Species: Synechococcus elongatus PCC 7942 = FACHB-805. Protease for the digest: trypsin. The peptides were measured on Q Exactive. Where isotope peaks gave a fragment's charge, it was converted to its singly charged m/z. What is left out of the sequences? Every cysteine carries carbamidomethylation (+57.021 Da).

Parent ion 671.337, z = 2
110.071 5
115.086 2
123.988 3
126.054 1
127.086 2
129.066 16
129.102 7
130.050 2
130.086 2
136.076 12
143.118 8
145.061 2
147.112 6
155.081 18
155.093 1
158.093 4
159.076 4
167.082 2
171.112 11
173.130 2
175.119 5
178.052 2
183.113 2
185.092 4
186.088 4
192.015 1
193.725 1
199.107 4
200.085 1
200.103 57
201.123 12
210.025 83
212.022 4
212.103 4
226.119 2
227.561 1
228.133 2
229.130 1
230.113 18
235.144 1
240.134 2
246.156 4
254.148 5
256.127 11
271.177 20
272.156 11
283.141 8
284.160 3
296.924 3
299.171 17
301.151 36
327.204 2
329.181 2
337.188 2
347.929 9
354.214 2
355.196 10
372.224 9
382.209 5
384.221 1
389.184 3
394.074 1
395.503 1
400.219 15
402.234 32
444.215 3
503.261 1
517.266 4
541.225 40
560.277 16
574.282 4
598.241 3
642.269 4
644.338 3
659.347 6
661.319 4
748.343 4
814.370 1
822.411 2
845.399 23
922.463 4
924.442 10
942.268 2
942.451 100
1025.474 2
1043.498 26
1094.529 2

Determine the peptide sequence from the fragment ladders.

The precursor appears at m/z 671.337 with charge 2+; its neutral mass is 1340.659 Da.

Take water plus a proton (19.018) as the start and read the y series from the C-terminus:
y1 147.112: +128.094 = K
y? 402.234: +255.122 = residues left unassigned
y? 517.266: +115.032 = a gap consistent with D
y? 574.282: +57.016 = G
y? 661.319: +87.037 = S
y? 748.343: +87.024 = S
y? 845.399: +97.056 = P
y? 942.451: +97.052 = P
y? 1043.498: +101.047 = T
Taking the last y ion from MH+ leaves 298.17 = residues left unassigned

b-ion series, N-terminus onward, starting at 1.007 (a proton):
b? 129.066: +128.059 = a gap (could be Q, or A + G, in either order)
b? 200.103: +71.037 = A
b? 299.171: +99.068 = V
b? 400.219: +101.048 = T

Reading, N- to C-terminus: <128.059>AVTPPSSG<115.032><255.122>K (unresolved stretches are given as masses).

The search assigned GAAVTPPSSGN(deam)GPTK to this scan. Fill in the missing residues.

128.059 Da is GA, whose residues add up to 128.059.
115.032 Da is N(deam), whose residues add up to 115.027.
255.122 Da is GPT, whose residues add up to 255.122.
The peptide's calculated mass is 1340.657 Da.

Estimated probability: 99%
Identified fragments:
942.45  y_10
200.10  b_3
541.23  int PPSSGN(deam)
402.23  y_4
1043.50  y_11
845.40  y_9
271.18  a_4
155.08  int GP
299.17  b_4
129.07  b_2
400.22  b_5
201.12  int VT
171.11  int AV
256.13  int GPT
924.44  y_10-H2O
372.22  a_5
143.12  int AV-CO
129.10  y_1-H2O
147.11  y_1
382.21  b_5-H2O
185.09  int PS
661.32  y_7
517.27  y_5
574.28  y_6
748.34  y_8
199.11  int TP
327.20  y_3-H2O
127.09  int GP-CO
183.11  int VT-H2O
130.09  y_1-NH3
145.06  int SG
167.08  int PS-H2O
173.13  int VT-CO
384.22  y_4-H2O